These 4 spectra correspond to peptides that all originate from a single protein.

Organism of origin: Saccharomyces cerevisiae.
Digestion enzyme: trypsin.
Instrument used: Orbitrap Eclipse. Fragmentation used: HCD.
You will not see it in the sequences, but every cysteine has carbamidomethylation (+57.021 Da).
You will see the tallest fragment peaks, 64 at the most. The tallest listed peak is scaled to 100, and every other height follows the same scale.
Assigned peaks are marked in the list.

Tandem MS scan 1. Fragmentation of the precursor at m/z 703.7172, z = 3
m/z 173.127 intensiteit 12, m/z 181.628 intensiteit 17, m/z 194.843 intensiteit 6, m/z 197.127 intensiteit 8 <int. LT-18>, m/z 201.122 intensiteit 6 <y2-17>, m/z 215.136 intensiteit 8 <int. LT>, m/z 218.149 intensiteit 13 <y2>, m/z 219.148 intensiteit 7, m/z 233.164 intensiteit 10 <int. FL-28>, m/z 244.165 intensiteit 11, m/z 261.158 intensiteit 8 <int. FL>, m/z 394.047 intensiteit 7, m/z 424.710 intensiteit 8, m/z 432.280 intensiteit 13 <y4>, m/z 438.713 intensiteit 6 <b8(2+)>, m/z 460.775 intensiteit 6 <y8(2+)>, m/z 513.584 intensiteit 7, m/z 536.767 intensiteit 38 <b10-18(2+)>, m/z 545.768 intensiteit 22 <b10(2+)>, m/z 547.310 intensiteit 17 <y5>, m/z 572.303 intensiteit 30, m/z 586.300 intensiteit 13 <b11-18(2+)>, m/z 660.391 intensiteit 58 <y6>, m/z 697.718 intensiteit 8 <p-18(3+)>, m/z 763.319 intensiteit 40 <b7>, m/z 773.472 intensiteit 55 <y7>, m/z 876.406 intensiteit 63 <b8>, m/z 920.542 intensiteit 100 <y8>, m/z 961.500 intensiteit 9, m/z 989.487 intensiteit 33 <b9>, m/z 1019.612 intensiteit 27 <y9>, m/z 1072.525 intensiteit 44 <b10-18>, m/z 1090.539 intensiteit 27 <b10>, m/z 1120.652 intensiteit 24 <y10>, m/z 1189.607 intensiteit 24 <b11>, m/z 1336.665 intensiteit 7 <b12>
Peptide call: TTDRSSDILTVFLIDTIAK (confidence 99%)

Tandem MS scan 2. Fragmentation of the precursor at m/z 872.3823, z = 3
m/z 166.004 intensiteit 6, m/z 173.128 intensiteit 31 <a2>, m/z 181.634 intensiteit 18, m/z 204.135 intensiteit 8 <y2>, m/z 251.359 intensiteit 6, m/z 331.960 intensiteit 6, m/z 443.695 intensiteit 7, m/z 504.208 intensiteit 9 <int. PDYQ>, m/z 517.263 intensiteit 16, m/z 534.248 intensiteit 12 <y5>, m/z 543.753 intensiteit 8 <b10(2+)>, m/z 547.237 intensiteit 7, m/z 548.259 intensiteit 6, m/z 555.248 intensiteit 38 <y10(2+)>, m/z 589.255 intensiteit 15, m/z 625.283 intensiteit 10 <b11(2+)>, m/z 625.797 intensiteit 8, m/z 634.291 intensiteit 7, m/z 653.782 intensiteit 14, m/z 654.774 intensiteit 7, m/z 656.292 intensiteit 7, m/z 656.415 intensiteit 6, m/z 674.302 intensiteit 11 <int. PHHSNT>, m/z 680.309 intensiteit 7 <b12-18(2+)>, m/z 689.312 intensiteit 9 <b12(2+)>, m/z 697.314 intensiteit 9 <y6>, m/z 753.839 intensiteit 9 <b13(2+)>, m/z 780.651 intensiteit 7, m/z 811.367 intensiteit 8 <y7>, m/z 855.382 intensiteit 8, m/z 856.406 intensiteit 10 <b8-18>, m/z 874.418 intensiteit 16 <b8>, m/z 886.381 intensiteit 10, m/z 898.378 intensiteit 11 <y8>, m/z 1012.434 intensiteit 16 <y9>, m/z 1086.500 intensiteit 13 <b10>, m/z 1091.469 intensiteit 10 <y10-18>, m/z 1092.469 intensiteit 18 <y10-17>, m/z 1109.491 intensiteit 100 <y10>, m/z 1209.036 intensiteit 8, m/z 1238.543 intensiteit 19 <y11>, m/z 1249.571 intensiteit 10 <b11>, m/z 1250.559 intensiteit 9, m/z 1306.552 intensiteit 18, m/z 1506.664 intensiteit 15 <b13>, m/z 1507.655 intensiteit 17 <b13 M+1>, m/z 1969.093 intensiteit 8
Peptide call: SIPHHSNTPDYQEPNSNYTNDGK (confidence 99%)

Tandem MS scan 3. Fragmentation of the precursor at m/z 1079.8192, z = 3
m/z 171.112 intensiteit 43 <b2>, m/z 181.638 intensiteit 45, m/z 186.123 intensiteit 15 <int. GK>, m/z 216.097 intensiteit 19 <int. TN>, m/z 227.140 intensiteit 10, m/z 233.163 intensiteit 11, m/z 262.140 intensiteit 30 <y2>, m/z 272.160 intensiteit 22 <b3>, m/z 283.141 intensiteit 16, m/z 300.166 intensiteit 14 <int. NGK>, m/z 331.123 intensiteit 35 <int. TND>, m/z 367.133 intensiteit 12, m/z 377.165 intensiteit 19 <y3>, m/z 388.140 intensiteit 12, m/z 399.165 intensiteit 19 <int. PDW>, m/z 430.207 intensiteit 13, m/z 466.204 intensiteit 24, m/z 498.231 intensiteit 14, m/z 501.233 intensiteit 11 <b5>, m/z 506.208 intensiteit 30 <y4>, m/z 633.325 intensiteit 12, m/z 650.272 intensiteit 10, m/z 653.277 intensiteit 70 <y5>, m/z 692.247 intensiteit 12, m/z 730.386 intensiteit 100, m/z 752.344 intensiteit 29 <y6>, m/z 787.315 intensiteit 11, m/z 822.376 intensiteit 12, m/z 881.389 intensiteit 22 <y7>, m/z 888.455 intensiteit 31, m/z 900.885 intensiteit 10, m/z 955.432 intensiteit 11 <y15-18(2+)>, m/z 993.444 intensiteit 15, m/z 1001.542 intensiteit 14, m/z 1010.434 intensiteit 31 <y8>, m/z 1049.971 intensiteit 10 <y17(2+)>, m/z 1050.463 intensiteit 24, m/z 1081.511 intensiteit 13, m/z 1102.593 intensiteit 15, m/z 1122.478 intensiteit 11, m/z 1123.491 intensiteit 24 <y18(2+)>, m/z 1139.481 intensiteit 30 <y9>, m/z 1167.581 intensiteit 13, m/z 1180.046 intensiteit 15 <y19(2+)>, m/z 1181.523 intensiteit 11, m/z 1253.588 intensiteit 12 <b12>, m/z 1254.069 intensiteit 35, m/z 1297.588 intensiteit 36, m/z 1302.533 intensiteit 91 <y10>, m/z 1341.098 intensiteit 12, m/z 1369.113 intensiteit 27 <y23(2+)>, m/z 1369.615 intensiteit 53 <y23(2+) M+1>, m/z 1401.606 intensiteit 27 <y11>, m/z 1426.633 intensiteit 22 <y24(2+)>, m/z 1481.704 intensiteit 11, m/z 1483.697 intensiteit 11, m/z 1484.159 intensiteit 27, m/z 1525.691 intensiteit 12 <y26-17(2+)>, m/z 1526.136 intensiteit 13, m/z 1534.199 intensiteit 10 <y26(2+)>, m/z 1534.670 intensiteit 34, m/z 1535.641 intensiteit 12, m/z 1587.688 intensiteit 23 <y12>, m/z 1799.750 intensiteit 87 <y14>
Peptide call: AVTNDGSSFLFNGKPDWVYEEEVFEDDK (confidence 99%)

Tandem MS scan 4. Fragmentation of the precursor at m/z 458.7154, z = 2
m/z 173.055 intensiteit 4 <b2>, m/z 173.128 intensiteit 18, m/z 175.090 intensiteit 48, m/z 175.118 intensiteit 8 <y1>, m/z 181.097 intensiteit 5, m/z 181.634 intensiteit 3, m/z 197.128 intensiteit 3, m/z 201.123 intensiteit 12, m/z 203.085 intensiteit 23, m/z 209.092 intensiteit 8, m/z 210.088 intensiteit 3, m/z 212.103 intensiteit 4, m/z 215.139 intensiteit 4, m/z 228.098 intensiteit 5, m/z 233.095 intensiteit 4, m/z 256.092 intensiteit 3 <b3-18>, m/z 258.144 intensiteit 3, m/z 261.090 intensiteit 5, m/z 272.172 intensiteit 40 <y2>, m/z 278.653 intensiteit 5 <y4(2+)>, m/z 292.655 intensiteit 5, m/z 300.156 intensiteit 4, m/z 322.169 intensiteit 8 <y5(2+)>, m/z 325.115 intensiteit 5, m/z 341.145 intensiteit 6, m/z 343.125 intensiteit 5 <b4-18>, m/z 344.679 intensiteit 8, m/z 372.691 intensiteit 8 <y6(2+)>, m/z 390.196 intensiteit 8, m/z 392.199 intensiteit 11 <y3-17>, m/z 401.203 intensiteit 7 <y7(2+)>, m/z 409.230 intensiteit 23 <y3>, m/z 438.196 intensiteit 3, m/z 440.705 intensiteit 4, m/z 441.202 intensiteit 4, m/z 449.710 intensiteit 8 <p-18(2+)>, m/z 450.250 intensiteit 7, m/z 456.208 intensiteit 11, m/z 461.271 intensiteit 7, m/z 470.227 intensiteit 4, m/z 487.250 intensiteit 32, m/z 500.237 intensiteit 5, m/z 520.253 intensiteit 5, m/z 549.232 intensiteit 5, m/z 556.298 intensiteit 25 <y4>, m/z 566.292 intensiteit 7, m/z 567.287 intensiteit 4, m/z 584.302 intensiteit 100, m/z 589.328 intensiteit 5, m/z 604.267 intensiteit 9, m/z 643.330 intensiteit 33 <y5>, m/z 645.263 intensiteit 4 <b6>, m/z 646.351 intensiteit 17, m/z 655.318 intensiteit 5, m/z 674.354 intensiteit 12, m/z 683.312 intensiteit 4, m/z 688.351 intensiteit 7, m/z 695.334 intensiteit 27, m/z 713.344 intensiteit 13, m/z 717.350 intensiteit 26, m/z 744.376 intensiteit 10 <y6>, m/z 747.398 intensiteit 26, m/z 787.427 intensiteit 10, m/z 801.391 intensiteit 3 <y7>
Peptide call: DGTSFHPR (confidence 99%)

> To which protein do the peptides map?
Dipeptidyl aminopeptidase B (DAP2, P18962).

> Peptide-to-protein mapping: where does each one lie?
SIPHHSNTPDYQEPNSNYTNDGK (47-69), AVTNDGSSFLFNGKPDWVYEEEVFEDDK (222-249), DGTSFHPR (313-320), TTDRSSDILTVFLIDTIAK (347-365).

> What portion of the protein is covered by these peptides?
Covered: 78 of 818 residues = 10%.